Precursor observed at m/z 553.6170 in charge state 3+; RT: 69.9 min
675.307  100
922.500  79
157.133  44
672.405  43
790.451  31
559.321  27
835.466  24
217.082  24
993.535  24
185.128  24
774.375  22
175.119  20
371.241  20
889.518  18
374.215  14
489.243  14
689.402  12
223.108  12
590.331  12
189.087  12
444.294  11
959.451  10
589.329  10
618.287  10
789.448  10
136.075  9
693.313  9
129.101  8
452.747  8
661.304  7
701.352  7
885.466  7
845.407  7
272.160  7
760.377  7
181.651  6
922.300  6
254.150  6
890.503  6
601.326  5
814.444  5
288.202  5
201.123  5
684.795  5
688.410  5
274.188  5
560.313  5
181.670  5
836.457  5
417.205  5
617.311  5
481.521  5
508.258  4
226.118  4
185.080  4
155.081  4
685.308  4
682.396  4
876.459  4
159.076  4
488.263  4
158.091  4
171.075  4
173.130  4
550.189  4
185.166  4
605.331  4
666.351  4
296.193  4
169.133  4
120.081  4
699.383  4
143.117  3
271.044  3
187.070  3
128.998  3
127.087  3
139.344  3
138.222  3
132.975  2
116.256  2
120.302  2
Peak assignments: 175.119 y1, 374.215 y3, 489.243 y4, 618.287 y5, 675.307 y6, 774.375 y7, 845.407 y8, 959.451 y9, 185.128 b2, 272.160 b3, 601.326 b6, 885.466 b9, 158.091 y1-NH3, 254.150 b3-H2O, 157.133 a2
Leading candidate: ALSTLDVNAVGEDAQR (99%)
Modifications: none; Molecular formula: C68H115N21O27; Calculated mass: 1657.8271 Da; Share of listed intensity explained: 33%; Bonds covered: 11 of 15; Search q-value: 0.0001; Species: Mycobacterium tuberculosis; Residues the ladder does not order: A1-L2, T4-D6, A14-Q15

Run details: The specimen is from Mycobacterium tuberculosis H37Rv. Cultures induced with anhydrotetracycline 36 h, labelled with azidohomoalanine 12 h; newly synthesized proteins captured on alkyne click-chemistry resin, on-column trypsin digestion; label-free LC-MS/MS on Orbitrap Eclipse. Digestion enzyme: trypsin. The mass spectrometer used for acquisition was Orbitrap Eclipse.